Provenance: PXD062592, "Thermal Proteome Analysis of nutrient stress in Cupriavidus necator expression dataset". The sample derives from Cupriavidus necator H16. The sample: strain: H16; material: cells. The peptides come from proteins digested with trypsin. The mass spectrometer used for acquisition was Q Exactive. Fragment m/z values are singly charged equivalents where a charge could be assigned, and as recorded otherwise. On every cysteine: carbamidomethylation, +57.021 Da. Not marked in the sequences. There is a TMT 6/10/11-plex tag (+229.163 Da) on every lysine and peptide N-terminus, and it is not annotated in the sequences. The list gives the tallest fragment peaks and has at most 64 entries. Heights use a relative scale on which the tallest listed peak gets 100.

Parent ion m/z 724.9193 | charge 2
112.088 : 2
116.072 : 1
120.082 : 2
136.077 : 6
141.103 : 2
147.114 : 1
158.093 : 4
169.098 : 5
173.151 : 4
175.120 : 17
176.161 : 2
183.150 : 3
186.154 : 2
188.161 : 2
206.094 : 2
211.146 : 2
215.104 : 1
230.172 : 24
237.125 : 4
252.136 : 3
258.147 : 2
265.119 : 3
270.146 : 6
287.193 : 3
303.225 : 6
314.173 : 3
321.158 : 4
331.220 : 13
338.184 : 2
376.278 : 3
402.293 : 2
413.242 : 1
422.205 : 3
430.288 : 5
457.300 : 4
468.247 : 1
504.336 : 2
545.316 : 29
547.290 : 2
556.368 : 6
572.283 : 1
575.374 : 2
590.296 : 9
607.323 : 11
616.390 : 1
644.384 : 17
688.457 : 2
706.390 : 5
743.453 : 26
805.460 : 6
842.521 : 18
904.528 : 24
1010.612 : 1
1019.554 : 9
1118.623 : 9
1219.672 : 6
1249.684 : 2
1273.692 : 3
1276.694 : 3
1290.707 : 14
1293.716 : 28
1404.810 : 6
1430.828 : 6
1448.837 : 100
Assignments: {"y1": 175.12, "y2": 338.18, "y5": 607.32, "y6": 706.39, "y7": 805.46, "y8": 904.53, "y9": 1019.55, "y10": 1118.62, "b1": 331.22, "b2": 430.29, "b3": 545.32, "b4": 644.38, "b5": 743.45, "b6": 842.52, "b8": 1010.61, "y1-NH3": 158.09, "y2-NH3": 321.16, "y3-NH3": 422.21, "y5-NH3": 590.30, "a1": 303.23, "a2": 402.29, "a4": 616.39, "p": 1448.84, "int PA-CO": 141.10, "int PA": 169.10, "int VD": 215.10, "int TY-CO": 237.13, "int PAT-H2O": 252.14, "int TY": 265.12, "int PAT": 270.15, "int VDV": 314.17, "int VDVV": 413.24, "imm. R-NH3": 112.09, "imm. Y": 136.08, "whole tag": 230.17}
Suggested sequence: TVDVVVPATYR, firm, 99%
PTMs: only the fixed ones; Theoretical neutral mass: 1447.8238 Da; Explained intensity: 76%; Bonds covered: 9 of 10; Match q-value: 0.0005; From protein: Polyisoprenoid-binding protein (H16_A3122, Q0K724); Protein positions: 132-142; Residues the ladder does not order: P7-A8